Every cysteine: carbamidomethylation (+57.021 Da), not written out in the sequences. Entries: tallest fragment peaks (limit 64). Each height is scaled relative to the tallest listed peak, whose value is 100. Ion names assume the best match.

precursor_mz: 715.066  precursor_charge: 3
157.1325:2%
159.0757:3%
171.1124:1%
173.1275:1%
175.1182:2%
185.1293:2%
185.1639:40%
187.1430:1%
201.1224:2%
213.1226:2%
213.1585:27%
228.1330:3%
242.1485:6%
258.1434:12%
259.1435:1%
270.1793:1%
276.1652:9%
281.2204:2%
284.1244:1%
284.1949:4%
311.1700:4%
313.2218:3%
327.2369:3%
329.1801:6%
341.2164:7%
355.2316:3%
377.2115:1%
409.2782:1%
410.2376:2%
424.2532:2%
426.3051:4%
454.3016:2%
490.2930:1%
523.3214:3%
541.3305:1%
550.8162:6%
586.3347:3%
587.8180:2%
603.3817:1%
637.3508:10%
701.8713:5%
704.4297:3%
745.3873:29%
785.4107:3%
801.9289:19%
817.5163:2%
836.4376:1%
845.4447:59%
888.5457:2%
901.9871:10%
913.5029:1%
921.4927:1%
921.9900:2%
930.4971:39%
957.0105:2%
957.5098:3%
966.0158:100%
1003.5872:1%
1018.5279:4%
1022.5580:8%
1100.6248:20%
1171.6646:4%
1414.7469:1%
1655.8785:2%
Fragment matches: 175.1182 -> y1 +R; 276.1652 -> y2 +T; 1018.5279 -> y9; 587.8180 -> y10 2+ +R; 637.3508 -> y11 2+ +V; 701.8713 -> y12 2+ +E; 745.3873 -> y13 2+ +S; 801.9289 -> y14 2+ +I; 845.4447 -> y15 2+ +S; 901.9871 -> y16 2+ +L; 930.4971 -> y17 2+ +G; 966.0158 -> y18 2+ +A; 1022.5580 -> y19 2+ +L; 213.1585 -> b2 +VL; 284.1949 -> b3 +A; 341.2164 -> b4 +G; 454.3016 -> b5 +L; 541.3305 -> b6 +S; 836.4376 -> y15-H2O 2+; 921.4927 -> y17-H2O 2+; 921.9900 -> y17-NH3 2+; 957.0105 -> y18-H2O 2+; 957.5098 -> y18-NH3 2+; 523.3214 -> b6-H2O; 185.1639 -> a2; 313.2218 -> a4; 426.3051 -> a5; 157.1325 -> int LA-CO; 171.1124 -> int GL; 173.1275 -> int LS-CO; 185.1293 -> int LA; 201.1224 -> int LS; 228.1330 -> int IN; 242.1485 -> int LAG; 355.2316 -> int LAGL
Best hit: VLAGLSISEVRPINFAAETR
Chance of being right: 99%
Molecular formula: C95H159N27O29
Monoisotopic mass: 2142.1797 Da
Cleavages seen: 13 of 19
Precursor neutral mass: 2142.176 Da
Probably mixed in: SAVAPDALTLLTTR (2+), giving 159.0757 -> b2; 258.1434 -> b3; 329.1801 -> b4; 377.2115 -> y3; 490.2930 -> y4; 603.3817 -> y5; 704.4297 -> y6; 888.5457 -> y8; 1100.6248 -> y10; 1171.6646 -> y11

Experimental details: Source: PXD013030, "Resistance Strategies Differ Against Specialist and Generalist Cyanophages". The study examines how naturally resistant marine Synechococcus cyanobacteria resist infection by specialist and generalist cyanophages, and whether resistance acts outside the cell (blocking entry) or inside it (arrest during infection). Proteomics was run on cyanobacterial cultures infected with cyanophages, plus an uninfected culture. The sample: organism: Synechococcus; treatment: cyanophage infection. For digestion, trypsin was used. MS instrument: Q Exactive | fragmentation: HCD.